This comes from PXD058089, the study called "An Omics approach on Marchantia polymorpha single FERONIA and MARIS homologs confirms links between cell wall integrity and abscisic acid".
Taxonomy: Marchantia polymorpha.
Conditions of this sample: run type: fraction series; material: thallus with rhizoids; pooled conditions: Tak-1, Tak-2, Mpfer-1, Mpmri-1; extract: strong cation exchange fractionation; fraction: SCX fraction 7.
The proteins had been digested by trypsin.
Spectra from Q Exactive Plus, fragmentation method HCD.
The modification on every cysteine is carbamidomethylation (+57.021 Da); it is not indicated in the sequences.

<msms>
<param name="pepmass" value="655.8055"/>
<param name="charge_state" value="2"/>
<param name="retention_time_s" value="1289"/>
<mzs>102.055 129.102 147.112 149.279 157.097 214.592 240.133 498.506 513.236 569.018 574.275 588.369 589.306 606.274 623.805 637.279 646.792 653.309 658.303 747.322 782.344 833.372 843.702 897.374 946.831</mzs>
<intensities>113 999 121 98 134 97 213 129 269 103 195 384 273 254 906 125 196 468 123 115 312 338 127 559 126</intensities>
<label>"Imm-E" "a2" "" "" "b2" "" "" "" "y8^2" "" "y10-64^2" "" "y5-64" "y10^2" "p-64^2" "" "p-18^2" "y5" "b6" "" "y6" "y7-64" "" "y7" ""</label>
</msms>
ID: VGEKDEPAM[+15.9949]YR (99%)
Error: -0.6 ppm | Backbone bonds with an ion: 6 of 10 | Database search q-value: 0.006 | Observed mass: 1309.596 Da